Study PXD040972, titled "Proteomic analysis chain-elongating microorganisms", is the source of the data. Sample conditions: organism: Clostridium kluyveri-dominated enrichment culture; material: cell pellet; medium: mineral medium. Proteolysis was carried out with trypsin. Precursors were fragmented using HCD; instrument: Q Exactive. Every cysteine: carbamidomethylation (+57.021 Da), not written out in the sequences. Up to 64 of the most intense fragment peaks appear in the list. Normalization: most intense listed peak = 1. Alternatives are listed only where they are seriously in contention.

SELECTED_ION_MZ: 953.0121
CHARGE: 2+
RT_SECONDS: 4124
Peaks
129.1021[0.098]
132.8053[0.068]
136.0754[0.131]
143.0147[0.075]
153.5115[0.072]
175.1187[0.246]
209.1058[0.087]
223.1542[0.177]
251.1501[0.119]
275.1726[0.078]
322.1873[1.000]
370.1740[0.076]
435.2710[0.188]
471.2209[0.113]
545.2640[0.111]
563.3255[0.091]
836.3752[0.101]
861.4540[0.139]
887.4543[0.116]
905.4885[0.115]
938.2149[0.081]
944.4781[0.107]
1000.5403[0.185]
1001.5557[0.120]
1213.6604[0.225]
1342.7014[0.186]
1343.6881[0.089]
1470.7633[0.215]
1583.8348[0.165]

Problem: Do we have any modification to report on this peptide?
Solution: No, none to report.

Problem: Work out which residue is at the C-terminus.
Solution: Arginine, i.e. R.

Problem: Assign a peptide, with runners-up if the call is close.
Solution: IAHIQENVLTIQTGPDR, 0.99

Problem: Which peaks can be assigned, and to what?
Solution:
175.12: y1
223.15: internal HI-CO
251.15: internal HI
322.19: b3
370.17: y3-NH3
435.27: b4
471.22: internal QENV
545.26: y5
563.33: b5
887.45: y8
905.49: b8
1000.54: y9
1001.56: b9-NH3
1213.66: y11
1342.70: y12
1470.76: y13
1583.83: y14

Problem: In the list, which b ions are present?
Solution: b3, b4, b5 and b8.

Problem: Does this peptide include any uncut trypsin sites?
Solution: Missed sites: 0.